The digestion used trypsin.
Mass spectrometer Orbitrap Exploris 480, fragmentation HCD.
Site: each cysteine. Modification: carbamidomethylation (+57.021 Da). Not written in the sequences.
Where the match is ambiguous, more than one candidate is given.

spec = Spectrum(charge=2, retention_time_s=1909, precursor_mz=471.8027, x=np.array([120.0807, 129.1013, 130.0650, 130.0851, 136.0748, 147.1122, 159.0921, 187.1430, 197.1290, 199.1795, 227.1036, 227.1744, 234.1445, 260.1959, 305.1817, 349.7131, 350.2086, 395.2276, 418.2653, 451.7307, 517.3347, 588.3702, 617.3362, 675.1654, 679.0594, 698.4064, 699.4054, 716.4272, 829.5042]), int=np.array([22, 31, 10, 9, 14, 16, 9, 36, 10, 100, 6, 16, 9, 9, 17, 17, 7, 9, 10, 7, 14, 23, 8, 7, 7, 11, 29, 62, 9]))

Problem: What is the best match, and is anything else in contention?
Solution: LIQAVLASK [99%]

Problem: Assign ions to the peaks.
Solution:
129.1013,y1-H2O
130.0851,y1-NH3
147.1122,y1
199.1795,a2
227.1744,b2
234.1445,y2
305.1817,y3
349.7131,y7-H2O(2+)
350.2086,y7-NH3(2+)
418.2653,y4
517.3347,y5
588.3702,y6
699.4054,y7-NH3
716.4272,y7
829.5042,y8